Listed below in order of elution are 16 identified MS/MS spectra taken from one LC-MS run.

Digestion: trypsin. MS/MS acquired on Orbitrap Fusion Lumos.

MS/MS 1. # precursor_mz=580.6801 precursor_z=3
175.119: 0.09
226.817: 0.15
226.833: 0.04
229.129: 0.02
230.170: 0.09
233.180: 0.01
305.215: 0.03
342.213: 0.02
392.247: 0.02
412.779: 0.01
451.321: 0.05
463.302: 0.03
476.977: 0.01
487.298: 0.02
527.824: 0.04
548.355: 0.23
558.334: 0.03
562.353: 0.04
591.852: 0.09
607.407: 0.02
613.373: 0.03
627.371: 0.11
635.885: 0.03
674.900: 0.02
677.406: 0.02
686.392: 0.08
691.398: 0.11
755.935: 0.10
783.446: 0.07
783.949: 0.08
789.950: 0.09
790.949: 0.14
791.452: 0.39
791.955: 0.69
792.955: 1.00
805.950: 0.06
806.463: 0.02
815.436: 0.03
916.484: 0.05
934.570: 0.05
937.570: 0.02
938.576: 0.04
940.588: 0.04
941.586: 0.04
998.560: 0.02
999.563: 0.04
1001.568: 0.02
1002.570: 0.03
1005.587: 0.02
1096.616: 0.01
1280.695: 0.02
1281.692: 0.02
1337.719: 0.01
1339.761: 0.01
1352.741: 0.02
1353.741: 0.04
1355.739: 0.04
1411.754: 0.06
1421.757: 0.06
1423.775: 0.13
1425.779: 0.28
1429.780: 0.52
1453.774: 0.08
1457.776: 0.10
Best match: [+304.2071]-SK[+304.2071]TEQAQLAR
Conf.: 0.90
Other possibilities: nothing close
Share of listed intensity explained: 14%
Assigned peaks:
ion	m/z
b6²⁺	627.371
b7²⁺	691.398
y1	175.119
b5²⁺	591.852
y6	686.392
y8	916.484
b4²⁺	527.824
cleaved tag	305.215
b3²⁺	463.302
y5	558.334
y7	815.436
y9²⁺	674.900
y2-NH3	229.129
y3-NH3	342.213
y4	487.298
b1	392.247
b2²⁺	412.779

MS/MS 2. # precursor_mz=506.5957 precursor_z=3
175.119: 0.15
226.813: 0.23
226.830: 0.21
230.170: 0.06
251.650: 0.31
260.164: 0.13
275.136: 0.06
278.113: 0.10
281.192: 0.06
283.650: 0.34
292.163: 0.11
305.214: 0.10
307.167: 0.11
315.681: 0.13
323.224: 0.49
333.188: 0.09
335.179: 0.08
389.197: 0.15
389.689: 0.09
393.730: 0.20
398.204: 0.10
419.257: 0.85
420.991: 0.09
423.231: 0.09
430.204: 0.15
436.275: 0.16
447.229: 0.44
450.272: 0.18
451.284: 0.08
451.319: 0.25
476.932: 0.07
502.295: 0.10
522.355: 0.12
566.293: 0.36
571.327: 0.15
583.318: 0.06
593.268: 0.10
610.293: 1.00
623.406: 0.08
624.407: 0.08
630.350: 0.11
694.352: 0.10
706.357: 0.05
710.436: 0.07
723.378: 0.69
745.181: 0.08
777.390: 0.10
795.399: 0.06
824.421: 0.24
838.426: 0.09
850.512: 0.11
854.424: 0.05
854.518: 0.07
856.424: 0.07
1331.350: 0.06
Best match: [+304.2071]-NM[+15.9949]QTLYNTGR
Conf.: 0.99
Other possibilities: nothing close
Share of listed intensity explained: 49%
Assigned peaks:
ion	m/z
y5	610.293
b1	419.257
y6	723.378
y4	447.229
b2	566.293
y7	824.421
y1	175.119
y4-NH3	430.204
b3-CH4SO	630.350
b3	694.352
b2-CH4SO	502.295
y5-NH3	593.268
cleaved tag	305.214
internal-YN	278.113
b4-H2O	777.390
y3	333.188
b4	795.399
y6-NH3	706.357

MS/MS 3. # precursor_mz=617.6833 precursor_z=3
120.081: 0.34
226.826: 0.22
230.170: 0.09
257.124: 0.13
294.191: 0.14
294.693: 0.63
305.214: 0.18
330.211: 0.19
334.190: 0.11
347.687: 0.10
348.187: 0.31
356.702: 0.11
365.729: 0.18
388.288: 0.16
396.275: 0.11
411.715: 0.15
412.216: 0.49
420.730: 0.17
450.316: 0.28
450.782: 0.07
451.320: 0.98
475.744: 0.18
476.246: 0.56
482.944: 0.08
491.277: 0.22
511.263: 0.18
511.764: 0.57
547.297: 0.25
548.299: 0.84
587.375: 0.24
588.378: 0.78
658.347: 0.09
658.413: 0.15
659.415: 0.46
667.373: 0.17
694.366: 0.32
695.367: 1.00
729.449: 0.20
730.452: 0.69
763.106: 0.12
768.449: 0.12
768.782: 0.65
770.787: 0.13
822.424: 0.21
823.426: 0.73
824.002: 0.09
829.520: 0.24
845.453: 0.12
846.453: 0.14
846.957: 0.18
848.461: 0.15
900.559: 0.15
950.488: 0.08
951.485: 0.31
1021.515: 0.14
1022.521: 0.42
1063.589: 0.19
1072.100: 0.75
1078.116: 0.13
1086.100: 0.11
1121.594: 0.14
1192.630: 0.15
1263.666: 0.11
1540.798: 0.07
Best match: [+304.2071]-GEGFQQAVAAHK[+304.2071]
Conf.: 0.99
Other possibilities: nothing close
Share of listed intensity explained: 51%
Assigned peaks:
ion	m/z
b4	695.367
y1	451.320
b3	548.299
y2	588.378
b5	823.426
y4	730.452
y2²⁺	294.693
y3	659.415
b7	1022.521
F immonium	120.081
b6	951.485
y5	829.520
b2	491.277
y3²⁺	330.211
y4²⁺	365.729
cleaved tag	305.214
a4	667.373
b9	1192.630
y6	900.559
b8	1121.594
internal-QQ	257.124
b10	1263.666
y6²⁺	450.782

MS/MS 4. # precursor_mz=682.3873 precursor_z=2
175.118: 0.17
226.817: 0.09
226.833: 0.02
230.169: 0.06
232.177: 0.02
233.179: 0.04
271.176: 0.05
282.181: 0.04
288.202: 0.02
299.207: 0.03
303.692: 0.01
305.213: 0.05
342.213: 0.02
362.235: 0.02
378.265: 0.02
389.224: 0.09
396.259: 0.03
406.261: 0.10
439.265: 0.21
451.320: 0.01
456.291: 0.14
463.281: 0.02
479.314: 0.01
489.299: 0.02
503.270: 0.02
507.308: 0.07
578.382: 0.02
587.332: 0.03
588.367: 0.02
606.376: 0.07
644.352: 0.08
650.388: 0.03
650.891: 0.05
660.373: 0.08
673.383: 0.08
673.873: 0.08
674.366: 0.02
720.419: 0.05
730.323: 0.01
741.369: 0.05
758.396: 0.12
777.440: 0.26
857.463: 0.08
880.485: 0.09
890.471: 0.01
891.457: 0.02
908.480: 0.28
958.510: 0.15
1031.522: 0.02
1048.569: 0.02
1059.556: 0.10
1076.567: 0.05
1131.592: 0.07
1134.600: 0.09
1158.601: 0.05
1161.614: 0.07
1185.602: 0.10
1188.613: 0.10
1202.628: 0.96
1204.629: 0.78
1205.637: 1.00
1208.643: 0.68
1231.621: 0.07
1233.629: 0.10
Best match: [+304.2071]-TTVNGMPALR
Conf.: 0.99
Other possibilities: nothing close
Share of listed intensity explained: 34%
Assigned peaks:
ion	m/z
b6	908.480
b5	777.440
y4-NH3	439.265
y1	175.118
y9	958.510
y4	456.291
y7	758.396
b1	406.261
a6	880.485
y6	644.352
y8	857.463
precursor-H2O²⁺	673.383
precursor-NH3²⁺	673.873
b3	606.376
b2	507.308
y7-NH3	741.369
b8	1076.567
cleaved tag	305.213
y2-NH3	271.176
b4	720.419
internal-PAL	282.181
y5	587.332
a3	578.382
b2-H2O	489.299
a1	378.265
y2	288.202
y3-NH3	342.213
b6-NH3	891.457
a8	1048.569
b3-H2O	588.367
b6-H2O	890.471
a2	479.314

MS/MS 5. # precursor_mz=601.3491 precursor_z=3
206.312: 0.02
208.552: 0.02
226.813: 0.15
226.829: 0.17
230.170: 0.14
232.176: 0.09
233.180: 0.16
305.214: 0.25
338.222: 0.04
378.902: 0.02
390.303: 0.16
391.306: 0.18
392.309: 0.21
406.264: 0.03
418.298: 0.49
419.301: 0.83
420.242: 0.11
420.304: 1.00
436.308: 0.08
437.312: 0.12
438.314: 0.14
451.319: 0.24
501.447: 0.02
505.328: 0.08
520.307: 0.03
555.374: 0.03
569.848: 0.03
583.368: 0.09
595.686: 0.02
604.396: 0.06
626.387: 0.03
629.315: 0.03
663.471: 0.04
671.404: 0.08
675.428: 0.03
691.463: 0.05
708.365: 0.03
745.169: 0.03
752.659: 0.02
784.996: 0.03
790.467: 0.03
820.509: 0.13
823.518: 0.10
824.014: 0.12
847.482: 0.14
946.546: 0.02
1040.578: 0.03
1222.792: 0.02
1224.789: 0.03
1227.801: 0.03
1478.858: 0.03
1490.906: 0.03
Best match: [+304.2071]-TVVADGVGQGYK[+304.2071]
Conf.: 0.90
Other possibilities: nothing close
Share of listed intensity explained: 16%
Assigned peaks:
ion	m/z
cleaved tag	305.214
y1	451.319
b6	847.482
y3	671.404
b2	505.328
b3	604.396
b5	790.467
b1	406.264
b4	675.428
b7	946.546

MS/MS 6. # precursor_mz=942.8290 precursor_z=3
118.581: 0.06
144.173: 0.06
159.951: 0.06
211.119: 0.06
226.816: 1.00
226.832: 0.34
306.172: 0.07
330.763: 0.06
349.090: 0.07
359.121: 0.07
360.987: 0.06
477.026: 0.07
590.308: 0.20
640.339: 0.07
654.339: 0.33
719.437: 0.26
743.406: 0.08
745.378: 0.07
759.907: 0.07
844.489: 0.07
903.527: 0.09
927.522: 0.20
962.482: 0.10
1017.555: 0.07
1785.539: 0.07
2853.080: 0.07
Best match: [+304.2071]-QYFIAHDQPIYENPSPGNK[+304.2071]
Conf.: 0.90
Other possibilities: nothing close
Share of listed intensity explained: 36%
Assigned peaks:
ion	m/z
b8²⁺	654.339
y4	719.437
b7²⁺	590.308
b5	927.522
b13²⁺	962.482
y6	903.527
b3	743.406
y7	1017.555

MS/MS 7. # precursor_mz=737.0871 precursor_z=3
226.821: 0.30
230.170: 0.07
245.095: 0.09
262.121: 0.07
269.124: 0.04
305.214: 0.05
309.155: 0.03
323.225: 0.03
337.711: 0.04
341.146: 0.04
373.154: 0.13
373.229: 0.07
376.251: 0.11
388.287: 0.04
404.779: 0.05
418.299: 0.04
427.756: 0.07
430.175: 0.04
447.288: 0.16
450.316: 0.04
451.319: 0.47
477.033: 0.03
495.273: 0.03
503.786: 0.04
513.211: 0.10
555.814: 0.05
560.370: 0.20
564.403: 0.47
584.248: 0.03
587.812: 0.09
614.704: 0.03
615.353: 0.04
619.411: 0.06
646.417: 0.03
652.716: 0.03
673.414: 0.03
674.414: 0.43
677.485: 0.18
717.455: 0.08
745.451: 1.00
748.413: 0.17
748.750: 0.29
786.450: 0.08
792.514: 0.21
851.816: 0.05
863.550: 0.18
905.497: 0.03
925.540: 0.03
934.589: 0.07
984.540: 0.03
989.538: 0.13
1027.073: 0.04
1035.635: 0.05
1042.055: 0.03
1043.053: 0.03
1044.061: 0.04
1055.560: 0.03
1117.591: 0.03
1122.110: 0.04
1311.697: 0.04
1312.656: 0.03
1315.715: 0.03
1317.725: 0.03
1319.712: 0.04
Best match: [+304.2071]-AAINAPM[+15.9949]QGTAADIIK[+304.2071]
Conf.: 0.99
Other possibilities: nothing close
Share of listed intensity explained: 62%
Assigned peaks:
ion	m/z
b5	745.451
y1	451.319
y2	564.403
b4	674.414
y4	792.514
b3	560.370
y3	677.485
y5	863.550
b2	447.288
b7	989.538
internal-PM[+15.9949]Q	373.154
b1	376.251
internal-PM[+15.9949]	245.095
a5	717.455
y6	934.589
cleaved tag	305.214
y7	1035.635
internal-NAPM[+15.9949]	430.175
b8	1117.591
a4	646.417
b7-CH4SO	925.540

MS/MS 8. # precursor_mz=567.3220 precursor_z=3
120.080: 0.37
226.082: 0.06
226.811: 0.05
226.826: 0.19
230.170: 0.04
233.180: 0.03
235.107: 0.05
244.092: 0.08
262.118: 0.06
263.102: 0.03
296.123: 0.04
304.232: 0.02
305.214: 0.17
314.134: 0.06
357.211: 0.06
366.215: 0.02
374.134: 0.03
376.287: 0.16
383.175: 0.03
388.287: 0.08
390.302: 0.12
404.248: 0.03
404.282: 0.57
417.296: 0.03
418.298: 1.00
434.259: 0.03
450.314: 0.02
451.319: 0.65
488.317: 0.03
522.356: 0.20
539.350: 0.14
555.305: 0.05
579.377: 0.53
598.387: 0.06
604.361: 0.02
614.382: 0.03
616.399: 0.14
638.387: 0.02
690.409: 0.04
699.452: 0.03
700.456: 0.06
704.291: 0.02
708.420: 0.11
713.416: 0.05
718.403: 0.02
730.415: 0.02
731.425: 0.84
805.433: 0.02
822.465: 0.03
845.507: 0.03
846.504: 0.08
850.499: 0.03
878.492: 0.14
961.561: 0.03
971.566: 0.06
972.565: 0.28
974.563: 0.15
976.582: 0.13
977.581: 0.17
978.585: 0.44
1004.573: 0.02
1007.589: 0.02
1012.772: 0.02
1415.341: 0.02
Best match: [+304.2071]-LPTDFNEGAK[+304.2071]
Conf.: 0.99
Other possibilities: nothing close
Share of listed intensity explained: 60%
Assigned peaks:
ion	m/z
b1	418.298
b4	731.425
y1	451.319
y3	579.377
F immonium	120.080
y2	522.356
cleaved tag	305.214
b5	878.492
b3	616.399
a1	390.302
y4	708.420
internal-NE	244.092
b3-H2O	598.387
internal-PTD	314.134
internal-NE-H2O	226.082
internal-FN	262.118
internal-DF-CO	235.107
b4-H2O	713.416
y4-H2O	690.409
internal-PTD-H2O	296.123
y5	822.465
a5	850.499
internal-DF	263.102
y5-NH3	805.433
internal-PTDFNE	704.291

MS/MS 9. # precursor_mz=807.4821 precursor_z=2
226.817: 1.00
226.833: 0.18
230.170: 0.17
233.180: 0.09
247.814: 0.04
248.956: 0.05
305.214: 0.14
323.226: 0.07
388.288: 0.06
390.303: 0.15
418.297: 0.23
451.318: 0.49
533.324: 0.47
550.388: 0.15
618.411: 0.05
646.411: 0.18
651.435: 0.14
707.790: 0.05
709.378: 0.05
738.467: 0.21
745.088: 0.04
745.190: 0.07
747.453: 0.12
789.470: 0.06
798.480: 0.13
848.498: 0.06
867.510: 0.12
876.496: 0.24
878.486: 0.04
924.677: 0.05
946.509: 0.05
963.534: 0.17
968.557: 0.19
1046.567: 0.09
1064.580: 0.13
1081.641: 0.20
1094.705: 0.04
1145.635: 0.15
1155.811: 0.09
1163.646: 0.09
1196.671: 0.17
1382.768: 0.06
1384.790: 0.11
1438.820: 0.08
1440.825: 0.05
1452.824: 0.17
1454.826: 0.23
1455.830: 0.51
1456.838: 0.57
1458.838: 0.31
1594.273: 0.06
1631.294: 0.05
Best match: [+304.2071]-LDITESTVK[+304.2071]
Conf.: 0.99
Other possibilities: nothing close
Share of listed intensity explained: 48%
Assigned peaks:
ion	m/z
y1	451.318
b2	533.324
b5	876.496
b1	418.297
y4	738.467
y7	1081.641
y6	968.557
b3	646.411
y8	1196.671
b6	963.534
b8-H2O	1145.635
a1	390.303
y2	550.388
y3	651.435
cleaved tag	305.214
b7	1064.580
precursor-H2O²⁺	798.480
y5	867.510
b4	747.453
b8	1163.646
b7-H2O	1046.567
a5	848.498
a3	618.411

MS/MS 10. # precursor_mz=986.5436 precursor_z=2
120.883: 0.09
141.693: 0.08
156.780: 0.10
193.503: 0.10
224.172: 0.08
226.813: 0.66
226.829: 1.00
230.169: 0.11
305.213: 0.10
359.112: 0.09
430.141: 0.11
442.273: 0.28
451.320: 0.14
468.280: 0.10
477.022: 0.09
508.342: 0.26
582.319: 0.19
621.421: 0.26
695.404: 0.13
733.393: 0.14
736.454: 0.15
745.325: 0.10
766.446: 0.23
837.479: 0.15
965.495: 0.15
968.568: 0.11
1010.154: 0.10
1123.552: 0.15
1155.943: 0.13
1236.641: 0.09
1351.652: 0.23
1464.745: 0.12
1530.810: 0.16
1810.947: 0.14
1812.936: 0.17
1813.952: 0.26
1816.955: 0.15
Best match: [+304.2071]-HGYAFNELDLGK[+304.2071]
Conf.: 0.99
Other possibilities: nothing close
Share of listed intensity explained: 31%
Assigned peaks:
ion	m/z
b1	442.273
y2	508.342
y3	621.421
b9	1351.652
y11	1530.810
b7	1123.552
y4	736.454
b4	733.393
y1	451.320
b10	1464.745
cleaved tag	305.213
b8	1236.641

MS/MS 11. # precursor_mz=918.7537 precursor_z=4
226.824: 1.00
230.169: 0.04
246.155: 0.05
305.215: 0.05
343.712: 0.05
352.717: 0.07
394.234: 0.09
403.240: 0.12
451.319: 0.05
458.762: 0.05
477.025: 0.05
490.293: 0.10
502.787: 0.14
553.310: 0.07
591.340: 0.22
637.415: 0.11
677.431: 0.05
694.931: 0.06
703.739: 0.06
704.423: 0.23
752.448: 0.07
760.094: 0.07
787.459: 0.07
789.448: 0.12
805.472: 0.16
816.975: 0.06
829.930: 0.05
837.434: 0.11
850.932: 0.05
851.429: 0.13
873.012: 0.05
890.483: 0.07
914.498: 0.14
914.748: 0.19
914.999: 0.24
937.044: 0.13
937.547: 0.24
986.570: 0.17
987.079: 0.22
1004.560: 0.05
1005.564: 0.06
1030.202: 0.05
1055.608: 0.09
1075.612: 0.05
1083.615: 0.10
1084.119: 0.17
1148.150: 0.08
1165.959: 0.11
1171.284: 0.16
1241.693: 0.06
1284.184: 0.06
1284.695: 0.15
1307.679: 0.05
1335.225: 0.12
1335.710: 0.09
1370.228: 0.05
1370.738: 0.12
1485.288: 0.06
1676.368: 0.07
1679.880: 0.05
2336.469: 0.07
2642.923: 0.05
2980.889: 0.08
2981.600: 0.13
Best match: [+304.2071]-GQTLTQATSDAQGHVQLENDK[+304.2071]NAALLLAR
Conf.: 0.99
Other possibilities: nothing close
Share of listed intensity explained: 47%
Assigned peaks:
ion	m/z
precursor-NH3⁴⁺ 13C2	914.999
y14²⁺ 13C	937.547
b4	704.423
b3	591.340
y15²⁺ 13C	987.079
precursor-NH3⁴⁺ 13C	914.748
y17²⁺ 13C	1084.119
y15²⁺	986.570
b5	805.472
y21²⁺ 13C	1284.695
precursor-NH3⁴⁺	914.498
y14²⁺	937.044
y23²⁺ 13C	1370.738
y9²⁺	637.415
y17²⁺	1083.615
b2	490.293
b5-H2O	787.459
y16³⁺	703.739
b7 13C	1005.564
y10²⁺	694.931
y21²⁺	1284.184
y2	246.155
y23²⁺	1370.228
b14²⁺	850.932
b10	1307.679
b7	1004.560
y13²⁺	873.012
cleaved tag	305.215

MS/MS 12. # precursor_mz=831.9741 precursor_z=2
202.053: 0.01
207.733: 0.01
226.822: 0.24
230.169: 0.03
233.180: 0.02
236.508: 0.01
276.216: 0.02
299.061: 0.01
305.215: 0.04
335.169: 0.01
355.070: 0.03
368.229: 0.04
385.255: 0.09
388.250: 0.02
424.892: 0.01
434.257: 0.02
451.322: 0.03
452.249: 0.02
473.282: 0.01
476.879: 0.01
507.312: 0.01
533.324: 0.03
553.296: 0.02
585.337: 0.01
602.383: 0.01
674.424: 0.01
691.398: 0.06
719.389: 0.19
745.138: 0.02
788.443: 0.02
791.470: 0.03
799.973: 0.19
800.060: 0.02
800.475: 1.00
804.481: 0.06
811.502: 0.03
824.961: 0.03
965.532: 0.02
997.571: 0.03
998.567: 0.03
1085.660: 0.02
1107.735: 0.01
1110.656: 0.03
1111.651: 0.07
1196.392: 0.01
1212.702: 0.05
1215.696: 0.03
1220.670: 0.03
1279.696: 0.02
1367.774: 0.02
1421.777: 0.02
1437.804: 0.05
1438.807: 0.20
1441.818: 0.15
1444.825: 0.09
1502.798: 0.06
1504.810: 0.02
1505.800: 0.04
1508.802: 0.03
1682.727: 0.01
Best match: [+304.2071]-M[+15.9949]TIGEIIAEPLR
Conf.: 0.90
Other possibilities: nothing close
Share of listed intensity explained: 17%
Assigned peaks:
ion	m/z
precursor-CH4SO²⁺	799.973
y3	385.255
cleaved tag	305.215
y3-NH3	368.229
y9 13C	998.567
y9	997.571
y7	811.502
y10	1110.656
b5-CH4SO	788.443
b2	553.296
b1	452.249
b6	965.532
b8-CH4SO	1085.660
y5	585.337
b3-CH4SO	602.383

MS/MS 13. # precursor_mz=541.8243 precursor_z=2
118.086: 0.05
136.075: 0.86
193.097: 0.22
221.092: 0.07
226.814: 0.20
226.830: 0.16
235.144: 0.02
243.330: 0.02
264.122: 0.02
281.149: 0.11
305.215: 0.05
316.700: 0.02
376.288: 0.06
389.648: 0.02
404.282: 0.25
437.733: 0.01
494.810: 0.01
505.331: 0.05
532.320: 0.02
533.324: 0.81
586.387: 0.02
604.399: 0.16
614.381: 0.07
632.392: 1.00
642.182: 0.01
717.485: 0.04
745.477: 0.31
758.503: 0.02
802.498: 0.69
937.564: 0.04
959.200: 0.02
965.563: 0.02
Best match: [+304.2071]-VEVLGYV
Conf.: 0.99
Other possibilities: nothing close
Share of listed intensity explained: 89%
Assigned peaks:
ion	m/z
b3	632.392
Y immonium	136.075
b2	533.324
b5	802.498
b4	745.477
b1	404.282
internal-GY-CO	193.097
a3	604.399
y2	281.149
internal-GY	221.092
b3-H2O	614.381
a1	376.288
a2	505.331
cleaved tag	305.215
y1	118.086
a6	937.564
a4	717.485
b6	965.563

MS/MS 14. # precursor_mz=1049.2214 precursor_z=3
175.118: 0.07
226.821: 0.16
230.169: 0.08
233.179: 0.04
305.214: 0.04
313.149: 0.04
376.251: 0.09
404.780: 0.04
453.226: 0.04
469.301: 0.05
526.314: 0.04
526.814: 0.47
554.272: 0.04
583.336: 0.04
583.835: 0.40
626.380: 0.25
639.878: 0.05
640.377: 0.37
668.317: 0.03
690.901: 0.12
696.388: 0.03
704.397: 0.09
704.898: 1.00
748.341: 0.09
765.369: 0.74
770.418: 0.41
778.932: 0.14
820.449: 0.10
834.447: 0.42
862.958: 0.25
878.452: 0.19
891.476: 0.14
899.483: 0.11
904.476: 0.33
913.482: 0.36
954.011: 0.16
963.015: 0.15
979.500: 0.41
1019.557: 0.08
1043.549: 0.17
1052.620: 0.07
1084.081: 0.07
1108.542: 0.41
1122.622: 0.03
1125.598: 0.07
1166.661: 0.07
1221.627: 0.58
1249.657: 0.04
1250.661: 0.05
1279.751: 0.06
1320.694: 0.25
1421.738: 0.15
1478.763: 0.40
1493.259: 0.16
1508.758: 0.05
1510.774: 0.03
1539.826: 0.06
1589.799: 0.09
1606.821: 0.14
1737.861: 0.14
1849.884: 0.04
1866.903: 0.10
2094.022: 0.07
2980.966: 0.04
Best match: [+304.2071]-AK[+304.2071]EDNIEMQGTVLETLPNTMFR
Conf.: 0.99
Other possibilities: nothing close
Share of listed intensity explained: 84%
Assigned peaks:
ion	m/z
b7²⁺	704.898
y6	765.369
y10	1221.627
b4²⁺	526.814
b9²⁺	834.447
b8²⁺	770.418
y9	1108.542
y8	979.500
b5²⁺	583.835
y13	1478.763
b6²⁺	640.377
b11²⁺	913.482
b11-H2O²⁺	904.476
b10²⁺	862.958
y11	1320.694
y7	878.452
precursor-NH3³⁺	1043.549
b12-H2O²⁺	954.011
y12	1421.738
b12²⁺	963.015
y15	1737.861
y14	1606.821
y16	1866.903
y6-NH3	748.341
y14-NH3	1589.799
b1	376.251
b13²⁺	1019.557
y1	175.118
b14²⁺	1084.081
b4	1052.620
b5	1166.661
y18	2094.022
b15-H2O²⁺	1125.598
b6	1279.751
b8	1539.826
b3²⁺	469.301
b2²⁺	404.780
internal-PNT	313.149
y4	554.272
y3	453.226
cleaved tag	305.214
y16-NH3	1849.884
b7-NH3²⁺	696.388
y5	668.317

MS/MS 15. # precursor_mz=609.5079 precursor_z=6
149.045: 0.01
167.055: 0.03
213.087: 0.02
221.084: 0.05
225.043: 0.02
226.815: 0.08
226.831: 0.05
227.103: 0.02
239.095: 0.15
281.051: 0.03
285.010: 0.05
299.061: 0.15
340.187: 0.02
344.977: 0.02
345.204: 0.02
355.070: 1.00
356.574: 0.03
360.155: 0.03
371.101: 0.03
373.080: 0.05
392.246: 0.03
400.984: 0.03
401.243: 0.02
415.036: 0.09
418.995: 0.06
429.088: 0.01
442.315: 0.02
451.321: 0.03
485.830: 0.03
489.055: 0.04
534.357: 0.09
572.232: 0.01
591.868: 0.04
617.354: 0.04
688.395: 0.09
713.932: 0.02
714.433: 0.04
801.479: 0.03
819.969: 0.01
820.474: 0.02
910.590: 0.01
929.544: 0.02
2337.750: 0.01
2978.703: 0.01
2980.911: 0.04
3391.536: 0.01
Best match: [+304.2071]-SPAGAIQFEAVDAPEIIPDPFDPSK[+304.2071]K[+304.2071]
Conf.: 0.90
Other possibilities: nothing close
Share of listed intensity explained: 18%
Assigned peaks:
ion	m/z
b5	688.395
y4²⁺	534.357
b4	617.354
y5²⁺	591.868
y1	451.321
b1	392.246
y4³⁺	356.574
y3²⁺	485.830
b6	801.479
y9²⁺ 13C	820.474
y7²⁺	713.932
y2²⁺	442.315
b7	929.544
y9²⁺	819.969

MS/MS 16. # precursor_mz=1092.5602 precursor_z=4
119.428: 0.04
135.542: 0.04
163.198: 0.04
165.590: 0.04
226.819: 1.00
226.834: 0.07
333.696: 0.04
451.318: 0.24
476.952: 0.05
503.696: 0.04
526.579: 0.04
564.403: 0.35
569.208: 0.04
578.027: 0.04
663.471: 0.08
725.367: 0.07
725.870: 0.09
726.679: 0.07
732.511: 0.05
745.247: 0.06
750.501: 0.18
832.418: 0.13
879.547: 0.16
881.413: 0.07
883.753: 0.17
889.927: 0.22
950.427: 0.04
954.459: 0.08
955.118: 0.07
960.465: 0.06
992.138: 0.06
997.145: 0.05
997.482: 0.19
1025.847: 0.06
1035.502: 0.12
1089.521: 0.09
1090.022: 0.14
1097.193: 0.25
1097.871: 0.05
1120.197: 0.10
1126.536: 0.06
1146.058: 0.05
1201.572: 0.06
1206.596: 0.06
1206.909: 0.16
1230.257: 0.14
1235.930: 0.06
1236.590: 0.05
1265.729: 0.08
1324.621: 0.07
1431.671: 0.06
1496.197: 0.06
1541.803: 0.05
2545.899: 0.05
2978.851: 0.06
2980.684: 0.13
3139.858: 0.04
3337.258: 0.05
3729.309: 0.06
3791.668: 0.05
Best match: [+304.2071]-MFNRPNRNDVDDGVQDIQNDVNQLADSLESVLK[+304.2071]
Conf.: 0.90
Other possibilities: nothing close
Share of listed intensity explained: 38%
Assigned peaks:
ion	m/z
y2	564.403
y1	451.318
b12²⁺	889.927
y4	750.501
y5	879.547
b16²⁺ 13C	1090.022
b11²⁺	832.418
b16²⁺	1089.521
b9²⁺ 13C	725.870
b22³⁺	954.459
y9	1265.729
y3	663.471
b16³⁺	726.679
b12-NH3²⁺	881.413
b20²⁺	1324.621
b9²⁺	725.367
b18-NH3²⁺	1201.572
b29³⁺	1206.596
b17²⁺	1146.058
b23³⁺	997.145